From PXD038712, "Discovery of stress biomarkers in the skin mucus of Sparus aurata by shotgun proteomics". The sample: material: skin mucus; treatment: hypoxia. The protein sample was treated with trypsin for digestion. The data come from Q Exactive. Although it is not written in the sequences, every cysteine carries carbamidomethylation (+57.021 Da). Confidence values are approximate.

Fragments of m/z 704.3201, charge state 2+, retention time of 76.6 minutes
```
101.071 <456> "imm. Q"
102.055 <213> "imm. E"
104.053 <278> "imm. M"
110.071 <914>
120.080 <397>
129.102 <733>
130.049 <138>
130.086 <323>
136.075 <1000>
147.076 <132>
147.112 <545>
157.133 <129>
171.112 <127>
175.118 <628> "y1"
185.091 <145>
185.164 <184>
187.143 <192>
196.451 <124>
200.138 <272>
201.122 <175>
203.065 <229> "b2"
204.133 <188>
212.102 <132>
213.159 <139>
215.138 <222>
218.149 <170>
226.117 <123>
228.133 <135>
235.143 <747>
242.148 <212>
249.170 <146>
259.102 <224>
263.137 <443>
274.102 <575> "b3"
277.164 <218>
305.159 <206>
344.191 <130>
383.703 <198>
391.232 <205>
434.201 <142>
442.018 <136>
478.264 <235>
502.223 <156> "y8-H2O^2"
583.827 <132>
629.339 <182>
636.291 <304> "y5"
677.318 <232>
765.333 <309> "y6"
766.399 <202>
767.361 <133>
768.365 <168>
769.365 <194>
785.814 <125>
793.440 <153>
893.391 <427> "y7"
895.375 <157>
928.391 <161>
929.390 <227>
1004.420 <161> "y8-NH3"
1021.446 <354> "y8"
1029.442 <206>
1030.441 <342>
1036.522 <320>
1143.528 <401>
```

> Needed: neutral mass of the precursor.
It is 1406.626 Da, since (m/z − 1.00728) × 2 gives that value.

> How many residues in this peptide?
Its length is 12 residues.

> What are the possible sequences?
SDALQQEMAQMR (confident, 99%)

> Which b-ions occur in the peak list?
b2 and b3.

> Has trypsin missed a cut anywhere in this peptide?
Missed sites: 0.

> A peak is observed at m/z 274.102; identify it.
The peak at m/z 274.102 belongs to b3, i.e. the first 3 residues (SDA), charge 1+.

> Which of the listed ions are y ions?
y1, y5, y6, y7 and y8.